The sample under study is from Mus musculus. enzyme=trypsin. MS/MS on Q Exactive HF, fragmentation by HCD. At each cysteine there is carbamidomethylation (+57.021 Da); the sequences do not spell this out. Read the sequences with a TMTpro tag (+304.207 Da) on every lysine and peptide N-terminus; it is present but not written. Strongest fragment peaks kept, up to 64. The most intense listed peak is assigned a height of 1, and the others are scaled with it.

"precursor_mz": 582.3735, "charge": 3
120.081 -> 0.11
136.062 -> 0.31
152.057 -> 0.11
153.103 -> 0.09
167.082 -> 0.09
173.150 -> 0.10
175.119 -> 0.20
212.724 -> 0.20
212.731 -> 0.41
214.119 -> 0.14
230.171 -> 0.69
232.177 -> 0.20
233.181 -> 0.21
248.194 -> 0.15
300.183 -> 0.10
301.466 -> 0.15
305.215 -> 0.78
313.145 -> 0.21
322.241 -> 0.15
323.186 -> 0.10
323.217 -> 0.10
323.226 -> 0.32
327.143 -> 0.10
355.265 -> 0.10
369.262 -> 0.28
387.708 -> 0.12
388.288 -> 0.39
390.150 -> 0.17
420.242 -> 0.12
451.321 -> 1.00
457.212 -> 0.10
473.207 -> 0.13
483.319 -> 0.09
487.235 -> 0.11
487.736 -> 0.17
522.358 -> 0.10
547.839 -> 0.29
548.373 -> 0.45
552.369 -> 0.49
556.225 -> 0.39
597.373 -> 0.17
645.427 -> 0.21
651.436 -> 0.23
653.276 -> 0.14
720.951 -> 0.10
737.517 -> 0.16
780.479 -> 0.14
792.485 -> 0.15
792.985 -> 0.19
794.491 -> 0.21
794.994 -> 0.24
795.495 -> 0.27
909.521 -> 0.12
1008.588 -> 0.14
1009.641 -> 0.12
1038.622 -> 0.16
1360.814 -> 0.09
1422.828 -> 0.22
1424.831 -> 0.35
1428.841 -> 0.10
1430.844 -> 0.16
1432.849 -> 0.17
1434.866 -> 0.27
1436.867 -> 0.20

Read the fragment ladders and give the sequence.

Since the precursor at m/z 582.3735 has charge 3+, its neutral mass is 1744.099 Da.

y series from the C-terminal end, starting value H2O + H+ (19.018):
y1 451.321: +432.303 = K(+304.21)
y2 552.369: +101.048 = T
y3 651.436: +99.067 = V
y4 780.479: +129.043 = E
y6 1008.588: +228.109 = a gap consistent with D + L/I, or E + V, or M + P
Last y ion to MH+: 736.52 = K(+304.21) with the terminal +304.21

The steps fix K<gap 228.109>EVTK, where a mass stands for residues that they leave open.

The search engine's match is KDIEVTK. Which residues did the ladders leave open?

228.109 Da is DI, whose residues add up to 228.111.
The peptide's calculated mass is 1744.092 Da.

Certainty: highly likely
Assignments: 451.321 = y1 | 552.369 = y2 | 651.436 = y3 | 780.479 = y4 | 1008.588 = y6 | 737.517 = b1 | 369.262 = b1++ | 483.319 = b3++ | 547.839 = b4++ | 597.373 = b5++ | 305.215 = intact tag